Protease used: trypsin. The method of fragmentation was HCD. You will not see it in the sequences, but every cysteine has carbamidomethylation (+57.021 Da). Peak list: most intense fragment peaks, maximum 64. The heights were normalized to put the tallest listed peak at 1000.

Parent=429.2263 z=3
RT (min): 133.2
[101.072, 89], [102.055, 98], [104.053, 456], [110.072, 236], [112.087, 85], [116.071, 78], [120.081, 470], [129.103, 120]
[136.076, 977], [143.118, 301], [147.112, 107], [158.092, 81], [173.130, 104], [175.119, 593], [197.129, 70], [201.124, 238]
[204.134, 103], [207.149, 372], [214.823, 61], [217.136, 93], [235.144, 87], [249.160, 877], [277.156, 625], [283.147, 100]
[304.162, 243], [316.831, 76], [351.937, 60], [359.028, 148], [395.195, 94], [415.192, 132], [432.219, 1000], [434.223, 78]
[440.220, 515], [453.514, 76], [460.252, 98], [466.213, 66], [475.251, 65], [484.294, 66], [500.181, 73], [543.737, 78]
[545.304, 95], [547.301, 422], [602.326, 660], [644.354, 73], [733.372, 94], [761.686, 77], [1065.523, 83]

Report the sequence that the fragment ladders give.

With m/z 429.2263 and charge 3+, the precursor has a neutral mass of 1284.657 Da.

y-ion ladder, read starting at the C-terminus, from H2O plus a proton (19.018):
y1 175.119: +156.101 = R
y2 304.162: +129.043 = E
y3 432.219: +128.057 = Q
y4 545.304: +113.085 = L/I
y5 602.326: +57.022 = G
y6 733.372: +131.046 = M
Interval from the last y ion to the full peptide (MH+): 552.29 = unidentified residues

b series | from N-terminus | start H+ (1.007):
b2 277.156: +276.149 = a gap consistent with L/I + Y
b3 440.220: +163.064 = Y

Given the precursor mass, the b ion at 440.220 and the y ion at 733.372 break bonds that are 113.08 apart: L/I

These steps get as far as <276.149>YLMGLQER, leaving the gaps open. L = Leu or Ile.

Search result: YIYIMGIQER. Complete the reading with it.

276.149: YI, 276.147 by calculation
Total: 1284.654 Da calculated, 1284.657 Da from the precursor.

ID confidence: 99%
Peak annotations: 175.119 y1; 304.162 y2; 432.219 y3; 545.304 y4; 602.326 y5; 733.372 y6; 277.156 b2; 440.220 b3; 158.092 y1-NH3; 415.192 y3-NH3; 249.160 a2; 101.072 imm. Q; 102.055 imm. E; 104.053 imm. M; 112.087 imm. R-NH3; 136.076 imm. Y